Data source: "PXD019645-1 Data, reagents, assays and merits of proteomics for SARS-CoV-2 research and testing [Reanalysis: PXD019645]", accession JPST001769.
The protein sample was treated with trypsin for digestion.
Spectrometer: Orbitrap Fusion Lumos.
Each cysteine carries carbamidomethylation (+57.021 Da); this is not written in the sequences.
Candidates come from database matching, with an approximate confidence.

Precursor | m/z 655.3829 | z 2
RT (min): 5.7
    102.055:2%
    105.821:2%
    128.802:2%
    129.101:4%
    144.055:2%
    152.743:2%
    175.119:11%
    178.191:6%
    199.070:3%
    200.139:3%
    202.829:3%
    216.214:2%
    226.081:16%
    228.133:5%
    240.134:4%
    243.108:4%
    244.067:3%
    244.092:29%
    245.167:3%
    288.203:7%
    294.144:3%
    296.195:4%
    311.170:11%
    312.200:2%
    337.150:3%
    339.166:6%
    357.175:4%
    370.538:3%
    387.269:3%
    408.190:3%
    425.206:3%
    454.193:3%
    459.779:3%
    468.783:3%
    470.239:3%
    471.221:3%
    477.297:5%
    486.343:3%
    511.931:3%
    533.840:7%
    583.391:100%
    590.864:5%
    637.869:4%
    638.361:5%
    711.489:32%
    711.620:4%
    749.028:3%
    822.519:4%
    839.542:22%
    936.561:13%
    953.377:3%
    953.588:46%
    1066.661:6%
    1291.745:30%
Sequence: ENINQKPVVLR
Reliability: secure
Other possibilities: none in contention
Elemental formula: C57H100N18O17
Mass error: -0.1 ppm
Matched intensity: 74%
Backbone bonds with an ion: 10 of 10
Neutral mass: 1308.751 Da
Residues the ladder does not order: none
Peak assignments: 583.391 is y5 | 953.588 is y8 | 711.489 is y6 | 244.092 is b2 | 839.542 is y7 | 226.081 is b2-18 | 936.561 is y8-17 | 175.119 is y1 | 288.203 is y2 | 533.840 is y9(2+) | 1066.661 is y9 | 339.166 is b3-18 | 590.864 is y10(2+) | 477.297 is y8(2+) | 228.133 is internal NI | 357.175 is b3 | 243.108 is internal NQ | 822.519 is y7-17 | 296.195 is internal PVV | 200.139 is internal NI-28 | 486.343 is y4 | 454.193 is b4-17 | 387.269 is y3 | 468.783 is y8-17(2+) | 471.221 is b4 | 102.055 is a1